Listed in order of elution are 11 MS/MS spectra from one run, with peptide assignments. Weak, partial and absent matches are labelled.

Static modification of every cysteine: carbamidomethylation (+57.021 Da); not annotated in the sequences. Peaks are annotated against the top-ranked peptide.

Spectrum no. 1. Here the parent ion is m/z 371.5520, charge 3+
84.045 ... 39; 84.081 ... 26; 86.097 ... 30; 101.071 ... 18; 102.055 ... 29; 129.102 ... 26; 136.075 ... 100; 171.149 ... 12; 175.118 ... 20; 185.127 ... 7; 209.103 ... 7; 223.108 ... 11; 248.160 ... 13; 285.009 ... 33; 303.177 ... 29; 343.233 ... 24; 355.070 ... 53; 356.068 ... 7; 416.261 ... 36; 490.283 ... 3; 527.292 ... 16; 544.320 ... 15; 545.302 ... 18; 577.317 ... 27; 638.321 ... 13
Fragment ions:
| m/z | ion |
|---|---|
| 84.045 | immonium E-H2O |
| 84.081 | immonium K-NH3 |
| 86.097 | immonium L/I |
| 101.071 | immonium Q |
| 102.055 | immonium E |
| 175.118 | y1 |
| 303.177 | y2 |
| 343.233 | b3 |
| 416.261 | y3 |
| 527.292 | y4-NH3 |
| 544.320 | y4 |
Candidate sequences:
* KITPEQLQR (firm)
Molecular formula: C48H85N15O15
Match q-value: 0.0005
Species: Pseudomonas putida

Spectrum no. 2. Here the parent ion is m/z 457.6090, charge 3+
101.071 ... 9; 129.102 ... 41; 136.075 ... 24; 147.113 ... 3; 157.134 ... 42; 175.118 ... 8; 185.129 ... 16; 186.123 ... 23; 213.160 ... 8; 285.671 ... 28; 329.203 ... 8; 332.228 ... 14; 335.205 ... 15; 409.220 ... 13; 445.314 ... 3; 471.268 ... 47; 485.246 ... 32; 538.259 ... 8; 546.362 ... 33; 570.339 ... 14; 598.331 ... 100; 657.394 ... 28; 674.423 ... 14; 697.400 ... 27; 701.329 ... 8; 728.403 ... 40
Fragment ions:
| m/z | ion |
|---|---|
| 101.071 | a2 |
| 129.102 | y1-H2O |
| 147.113 | y1 |
| 186.123 | int(GK) |
| 213.160 | int(LV) |
| 329.203 | y6-NH3^2 |
| 332.228 | y3 |
| 445.314 | y4 |
| 485.246 | b5 |
| 546.362 | y5 |
| 570.339 | a6 |
| 598.331 | b6 |
| 657.394 | y6-NH3 |
| 674.423 | y6 |
| 697.400 | b7 |
Candidate sequences:
* AGRAELVQTIGKK (firm)
Molecular formula: C59H107N19O18
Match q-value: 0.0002
Species: Pseudomonas putida

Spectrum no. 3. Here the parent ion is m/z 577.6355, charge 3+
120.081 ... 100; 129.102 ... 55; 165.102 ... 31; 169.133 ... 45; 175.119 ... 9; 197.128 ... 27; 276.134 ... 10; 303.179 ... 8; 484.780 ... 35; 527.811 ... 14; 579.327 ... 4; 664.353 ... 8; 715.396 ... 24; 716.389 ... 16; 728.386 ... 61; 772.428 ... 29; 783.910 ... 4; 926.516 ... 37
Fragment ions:
| m/z | ion |
|---|---|
| 120.081 | immonium F |
| 175.119 | y1 |
| 276.134 | b2 |
| 303.179 | y2 |
| 527.811 | y8^2 |
| 579.327 | y4 |
| 664.353 | y11^2 |
| 716.389 | y5 |
| 728.386 | y13^2 |
| 783.910 | y14-NH3^2 |
| 926.516 | y7 |
Candidate sequences:
* FQGATGDKPLHYLQR (firm)
Molecular formula: C78H119N23O22
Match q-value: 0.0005
Species: Pseudomonas putida

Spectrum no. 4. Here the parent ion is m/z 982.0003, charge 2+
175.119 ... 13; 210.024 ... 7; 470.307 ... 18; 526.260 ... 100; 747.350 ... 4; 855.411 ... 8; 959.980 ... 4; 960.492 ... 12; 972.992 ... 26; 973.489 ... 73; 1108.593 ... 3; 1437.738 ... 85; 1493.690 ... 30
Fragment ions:
| m/z | ion |
|---|---|
| 175.119 | y1 |
| 470.307 | b4 |
| 526.260 | y4 |
| 747.350 | y13^2 |
| 855.411 | y7 |
| 972.992 | parent-H2O^2 |
| 973.489 | parent-NH3^2 |
| 1108.593 | b10 |
| 1437.738 | b13 |
| 1493.690 | y13 |
Candidate sequences:
* LISRPGFHAELTDYTSR (good)
Molecular formula: C87H135N25O27
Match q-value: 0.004
Species: Pseudomonas putida

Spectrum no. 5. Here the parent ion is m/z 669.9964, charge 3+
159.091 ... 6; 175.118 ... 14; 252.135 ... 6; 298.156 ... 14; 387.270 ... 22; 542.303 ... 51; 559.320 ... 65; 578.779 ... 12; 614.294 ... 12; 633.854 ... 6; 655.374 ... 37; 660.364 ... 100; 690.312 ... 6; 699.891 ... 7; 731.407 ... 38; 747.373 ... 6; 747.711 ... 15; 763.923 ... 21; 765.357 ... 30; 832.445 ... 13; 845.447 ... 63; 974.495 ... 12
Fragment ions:
| m/z | ion |
|---|---|
| 159.091 | immonium W |
| 175.118 | y1 |
| 298.156 | b2-NH3 |
| 387.270 | y3 |
| 542.303 | y5-NH3 |
| 559.320 | y5 |
| 660.364 | y6 |
| 731.407 | y7 |
| 765.357 | b6 |
| 845.447 | y8 |
| 974.495 | y9 |
Candidate sequences:
* WKYDATPATENATGDIVR (good)
Molecular formula: C88H134N24O30
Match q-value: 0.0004
Species: Pseudomonas putida

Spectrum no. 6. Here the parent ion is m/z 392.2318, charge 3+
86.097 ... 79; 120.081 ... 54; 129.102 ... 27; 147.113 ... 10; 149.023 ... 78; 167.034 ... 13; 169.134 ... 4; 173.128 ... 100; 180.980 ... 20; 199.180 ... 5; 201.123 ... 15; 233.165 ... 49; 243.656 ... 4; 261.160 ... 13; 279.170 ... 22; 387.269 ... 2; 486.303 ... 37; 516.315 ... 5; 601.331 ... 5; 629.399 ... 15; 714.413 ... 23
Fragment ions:
| m/z | ion |
|---|---|
| 86.097 | immonium L/I |
| 120.081 | immonium F |
| 129.102 | y1-H2O |
| 147.113 | y1 |
| 173.128 | a2 |
| 201.123 | b2 |
| 233.165 | int(LF-CO) |
| 243.656 | y4^2 |
| 261.160 | int(LF) |
| 486.303 | y4 |
| 601.331 | y5 |
| 714.413 | y6 |
Candidate sequences:
* SLFIIDPNKK (firm)
Molecular formula: C55H91N13O15
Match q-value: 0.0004
Species: Pseudomonas putida

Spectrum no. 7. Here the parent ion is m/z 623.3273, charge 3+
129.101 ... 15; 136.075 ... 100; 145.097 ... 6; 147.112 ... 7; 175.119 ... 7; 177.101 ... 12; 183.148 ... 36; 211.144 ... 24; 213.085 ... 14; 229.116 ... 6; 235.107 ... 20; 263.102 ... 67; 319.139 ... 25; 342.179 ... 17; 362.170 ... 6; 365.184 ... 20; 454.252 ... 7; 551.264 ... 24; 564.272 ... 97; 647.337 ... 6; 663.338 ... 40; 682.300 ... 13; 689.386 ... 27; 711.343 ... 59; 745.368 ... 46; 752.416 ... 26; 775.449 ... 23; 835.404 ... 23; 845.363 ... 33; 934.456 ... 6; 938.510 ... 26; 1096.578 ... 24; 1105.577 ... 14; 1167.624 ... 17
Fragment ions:
| m/z | ion |
|---|---|
| 175.119 | y1 |
| 235.107 | a2 |
| 263.102 | b2 |
| 362.170 | b3 |
| 454.252 | y4 |
| 689.386 | y14^2 |
| 752.416 | y7 |
| 938.510 | y9 |
| 1096.578 | y11 |
| 1167.624 | y12 |
Candidate sequences:
* FDVEPLASASVAQVHAAR (firm)
Molecular formula: C82H130N24O26
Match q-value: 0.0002
Species: Pseudomonas putida

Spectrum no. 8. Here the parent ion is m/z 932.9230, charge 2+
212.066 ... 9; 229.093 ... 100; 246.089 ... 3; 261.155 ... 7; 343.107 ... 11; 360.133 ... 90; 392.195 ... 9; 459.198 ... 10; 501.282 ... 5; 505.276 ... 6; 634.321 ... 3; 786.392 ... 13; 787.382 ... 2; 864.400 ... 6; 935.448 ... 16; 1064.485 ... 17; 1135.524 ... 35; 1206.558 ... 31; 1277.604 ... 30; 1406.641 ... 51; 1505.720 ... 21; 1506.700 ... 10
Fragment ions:
| m/z | ion |
|---|---|
| 212.066 | b2-NH3 |
| 229.093 | b2 |
| 246.089 | int(NM) |
| 261.155 | y2 |
| 343.107 | b3-NH3 |
| 360.133 | b3 |
| 392.195 | y3 |
| 459.198 | b4 |
| 505.276 | y4 |
| 634.321 | y5 |
| 864.400 | y7 |
| 935.448 | y8 |
| 1064.485 | y9 |
| 1135.524 | y10 |
| 1206.558 | y11 |
| 1277.604 | y12 |
| 1406.641 | y13 |
| 1505.720 | y14 |
Candidate sequences:
* NNMVEAAAEATEELMNK (firm)
Molecular formula: C75H125N21O30S2
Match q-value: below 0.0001
Species: Pseudomonas putida

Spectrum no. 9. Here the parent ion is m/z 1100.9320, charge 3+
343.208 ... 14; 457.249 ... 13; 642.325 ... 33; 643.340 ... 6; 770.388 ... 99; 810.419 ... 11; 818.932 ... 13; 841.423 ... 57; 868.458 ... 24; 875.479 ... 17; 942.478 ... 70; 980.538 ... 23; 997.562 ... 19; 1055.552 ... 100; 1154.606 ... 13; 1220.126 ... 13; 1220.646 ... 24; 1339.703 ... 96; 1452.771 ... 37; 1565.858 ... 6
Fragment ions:
| m/z | ion |
|---|---|
| 343.208 | y3 |
| 457.249 | y4 |
| 642.325 | y6 |
| 770.388 | y8 |
| 810.419 | b15-NH3^2 |
| 818.932 | b15^2 |
| 841.423 | y9 |
| 868.458 | b16^2 |
| 942.478 | y10 |
| 980.538 | b9-NH3 |
| 997.562 | b9 |
| 1055.552 | y11 |
| 1154.606 | y12 |
| 1339.703 | y14 |
| 1452.771 | y15 |
| 1565.858 | y16 |
Candidate sequences:
* QLLKQTGLDPAQVDEVILGQVLTAGAGQNPAR (good)
Molecular formula: C143H242N42O47
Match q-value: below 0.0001
Species: Pseudomonas putida

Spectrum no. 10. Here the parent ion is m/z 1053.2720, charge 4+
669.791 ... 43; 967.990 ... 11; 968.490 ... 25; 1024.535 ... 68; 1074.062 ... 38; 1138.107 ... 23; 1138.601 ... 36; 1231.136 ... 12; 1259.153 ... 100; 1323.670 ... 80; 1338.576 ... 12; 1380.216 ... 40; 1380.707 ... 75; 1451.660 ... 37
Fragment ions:
| m/z | ion |
|---|---|
| 669.791 | b11^2 |
| 967.990 | y16^2 |
| 968.490 | y16^2+i |
| 1024.535 | y17^2 |
| 1074.062 | y18^2 |
| 1138.107 | y19^2 |
| 1138.601 | y19^2+i |
| 1259.153 | y22^2 |
| 1323.670 | y23^2 |
| 1338.576 | b11 |
| 1380.216 | y24^2 |
| 1380.707 | y24^2+i |
| 1451.660 | b12 |
Candidate sequences:
* SQEEFFHTFNALLEGGQQVILTSDRYPKEIEGLEER (tentative)

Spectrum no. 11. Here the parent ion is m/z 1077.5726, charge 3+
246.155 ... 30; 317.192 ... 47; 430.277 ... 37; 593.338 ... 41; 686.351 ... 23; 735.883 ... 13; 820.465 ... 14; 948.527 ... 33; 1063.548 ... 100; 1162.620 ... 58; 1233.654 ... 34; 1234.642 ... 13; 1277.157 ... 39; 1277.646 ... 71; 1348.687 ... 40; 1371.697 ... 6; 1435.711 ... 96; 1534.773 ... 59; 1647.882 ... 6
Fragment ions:
| m/z | ion |
|---|---|
| 246.155 | y2 |
| 317.192 | y3 |
| 430.277 | y4 |
| 593.338 | y5 |
| 686.351 | b13^2 |
| 735.883 | b14^2 |
| 820.465 | y7 |
| 948.527 | y8 |
| 1063.548 | y9 |
| 1162.620 | y10 |
| 1233.654 | y11 |
| 1348.687 | y12 |
| 1371.697 | b13 |
| 1435.711 | y13 |
| 1534.773 | y14 |
| 1647.882 | y15 |
Candidate sequences:
* DLLNKLNGMGLSDVLIVSDAVDQNLYLAAR (firm)
Molecular formula: C141H236N38O46S
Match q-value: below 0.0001
Species: Pseudomonas putida

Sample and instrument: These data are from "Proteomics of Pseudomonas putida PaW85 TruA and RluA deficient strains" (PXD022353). Sample source (organism): Pseudomonas putida KT2440. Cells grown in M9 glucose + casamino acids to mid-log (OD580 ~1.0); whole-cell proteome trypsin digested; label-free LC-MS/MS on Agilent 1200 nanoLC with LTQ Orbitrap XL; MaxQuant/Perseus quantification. The sample: strain: PaW85 (KT2440 isogenic); material: whole cells; genotype: truA deletion; medium: M9 glucose + casamino acids; time: mid-log phase. Protein digestion was performed with trypsin. These spectra were measured on LTQ Orbitrap XL.